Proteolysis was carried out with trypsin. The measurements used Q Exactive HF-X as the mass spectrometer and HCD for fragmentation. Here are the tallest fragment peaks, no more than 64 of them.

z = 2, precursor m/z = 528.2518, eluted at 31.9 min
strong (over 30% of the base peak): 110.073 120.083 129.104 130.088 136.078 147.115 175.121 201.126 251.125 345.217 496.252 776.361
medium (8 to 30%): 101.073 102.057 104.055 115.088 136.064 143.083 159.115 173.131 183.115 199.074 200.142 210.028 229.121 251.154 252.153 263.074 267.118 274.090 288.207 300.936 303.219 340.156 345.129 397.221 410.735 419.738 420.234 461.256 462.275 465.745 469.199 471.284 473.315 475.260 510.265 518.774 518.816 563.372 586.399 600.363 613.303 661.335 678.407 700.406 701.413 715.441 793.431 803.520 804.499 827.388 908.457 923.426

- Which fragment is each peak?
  {"y1": 175.12, "y2": 303.22, "y4": 563.37, "y5": 678.41, "y6": 793.43, "y6²⁺": 397.22, "y7": 908.46, "b2": 263.07, "b2-CH4SO": 199.07, "parent-CH4SO²⁺": 496.25, "immonium M": 104.06, "immonium F": 120.08}

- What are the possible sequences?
  M[Oxidation]DDDFIKR
Conf.: secure

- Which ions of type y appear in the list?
  y1, y2, y4, y5, y6 and y7.

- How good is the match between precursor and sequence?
  Computed m/z 528.2449, giving +13.0 ppm error.

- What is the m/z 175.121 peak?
  The ion observed at m/z 175.121 is y1. It represents the last residue (R), charge 1+.

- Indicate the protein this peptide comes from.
  Pseudouridine synthase (KII88_01245, A0AB35FX89, Leuconostoc gelidum), residues 188 to 195 (shared; other genes: 2).